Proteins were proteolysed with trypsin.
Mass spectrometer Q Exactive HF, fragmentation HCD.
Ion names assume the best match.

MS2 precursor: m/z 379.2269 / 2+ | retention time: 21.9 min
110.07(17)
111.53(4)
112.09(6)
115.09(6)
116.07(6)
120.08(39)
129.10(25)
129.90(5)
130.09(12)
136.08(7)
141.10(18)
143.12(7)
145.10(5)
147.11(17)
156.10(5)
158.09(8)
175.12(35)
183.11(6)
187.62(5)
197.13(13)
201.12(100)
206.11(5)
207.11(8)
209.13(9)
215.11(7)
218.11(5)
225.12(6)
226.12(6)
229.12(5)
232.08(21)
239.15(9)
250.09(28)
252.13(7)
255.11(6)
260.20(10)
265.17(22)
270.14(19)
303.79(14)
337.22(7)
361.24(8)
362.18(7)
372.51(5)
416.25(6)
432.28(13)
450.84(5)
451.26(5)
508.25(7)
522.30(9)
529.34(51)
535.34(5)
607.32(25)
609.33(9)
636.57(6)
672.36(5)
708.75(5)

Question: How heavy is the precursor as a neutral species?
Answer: First m/z − 1.00728, then × 2: 756.439 Da.

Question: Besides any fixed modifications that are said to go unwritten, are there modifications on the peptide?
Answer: No.

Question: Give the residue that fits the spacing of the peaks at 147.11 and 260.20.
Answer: A gap of 113.09 fits leucine or isoleucine (L/I), residue mass 113.08.

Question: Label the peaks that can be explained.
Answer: 147.11 is y(1) | 260.20 is y(2) | 361.24 is y(3) | 432.28 is y(4) | 529.34 is y(5) | 265.17 is y(5)^2 | 229.12 is b(2) | 129.10 is y(1)-H2O | 130.09 is y(1)-NH3 | 201.12 is a(2) | 252.13 is int. PAT-H2O | 270.14 is int. PAT

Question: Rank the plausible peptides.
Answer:
1. DIPATLK (prob. 0.98)

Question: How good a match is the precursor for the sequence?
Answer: The m/z calculates to 379.2264, so the error is +1.4 ppm.

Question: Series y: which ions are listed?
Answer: y1, y2, y3, y4 and y5.

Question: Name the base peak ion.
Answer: The ion a(2) accounts for m/z 201.12: the first 2 residues (DI), charge 1+, minus CO.

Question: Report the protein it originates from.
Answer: Histamine N-methyltransferase (HNMT, P50135), residues 150 to 156.